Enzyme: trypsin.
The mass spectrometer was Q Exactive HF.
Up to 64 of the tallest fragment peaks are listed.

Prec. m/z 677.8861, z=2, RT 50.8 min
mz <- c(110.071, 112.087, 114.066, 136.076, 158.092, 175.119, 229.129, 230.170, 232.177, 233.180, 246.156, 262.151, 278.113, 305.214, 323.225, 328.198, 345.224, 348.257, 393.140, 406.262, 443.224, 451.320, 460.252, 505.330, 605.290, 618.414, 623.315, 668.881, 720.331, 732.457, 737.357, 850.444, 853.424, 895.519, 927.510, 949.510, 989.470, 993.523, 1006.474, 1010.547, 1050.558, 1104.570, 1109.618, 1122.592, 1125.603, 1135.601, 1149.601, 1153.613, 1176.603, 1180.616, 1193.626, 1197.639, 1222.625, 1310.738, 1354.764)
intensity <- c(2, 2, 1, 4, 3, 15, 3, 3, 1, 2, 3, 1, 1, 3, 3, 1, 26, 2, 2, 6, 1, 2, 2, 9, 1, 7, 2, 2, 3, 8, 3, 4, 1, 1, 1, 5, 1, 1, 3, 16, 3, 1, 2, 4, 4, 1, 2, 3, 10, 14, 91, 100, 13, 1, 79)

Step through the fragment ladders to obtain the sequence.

The 2+ precursor ion, m/z 677.8861, has neutral mass 1353.758 Da.

Start at 19.018 (water plus a proton) and follow the y series from the C-terminus:
y1 175.119: +156.101 = R
y2 246.156: +71.037 = A
y3 345.224: +99.068 = V
y4 460.252: +115.028 = D
y5 623.315: +163.063 = Y
y6 737.357: +114.042 = N
y7 850.444: +113.087 = L/I
y8 949.510: +99.066 = V
Subtracting the last y ion from MH+: 405.25 = T with the terminal +304.21

b series (read from the N-terminus; start 1.007, a proton):
b1 406.262: +405.255 = T with the terminal +304.21
b2 505.330: +99.068 = V
b3 618.414: +113.084 = L/I
b4 732.457: +114.043 = N
b5 895.519: +163.062 = Y
b6 1010.547: +115.028 = D
b7 1109.618: +99.071 = V
MH+ less water exceeds the last b ion by 227.14, corresponding to a gap, perhaps A + R, or L/I + N, or Q + V

Result: [TMTpro]-TVINYDVAR, 1353.758 Da (calculated). Caveat: nothing in these steps tells L from I.

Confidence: 99%
What each peak is: 112.087 [immonium R-NH3], 136.076 [immonium Y], 158.092 [y1-NH3+], 175.119 [y1+], 229.129 [y2-NH3+], 246.156 [y2+], 305.214 [cleaved tag], 328.198 [y3-NH3+], 345.224 [y3+], 393.140 [NYD internal], 406.262 [b1+], 443.224 [y4-NH3+], 460.252 [y4+], 505.330 [b2+], 618.414 [b3+], 623.315 [y5+], 668.881 [precursor-H2O++], 720.331 [y6-NH3+], 732.457 [b4+], 737.357 [y6+], 850.444 [y7+], 895.519 [b5+], 949.510 [y8+], 993.523 [b6-NH3+], 1010.547 [b6+], 1109.618 [b7+], 1354.764 [precursor+]